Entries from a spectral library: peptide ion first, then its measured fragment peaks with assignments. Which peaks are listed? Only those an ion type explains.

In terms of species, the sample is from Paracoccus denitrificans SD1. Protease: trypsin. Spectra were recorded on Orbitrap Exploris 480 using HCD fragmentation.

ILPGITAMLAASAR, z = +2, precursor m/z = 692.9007
104.053 60 imm(M)
175.119 40 y1
199.181 46 a2
268.165 33 int. LPG
333.181 25 y3
404.225 10 y4
440.250 10 int. PGITA
475.261 31 y5
571.301 13 y12-NH3++
579.817 99 y12++
588.346 30 y6
719.384 37 y7
772.404 26 y8-H2O
790.424 42 y8
891.475 100 y9
1061.567 29 y11
1158.633 48 y12
Certainty: 99%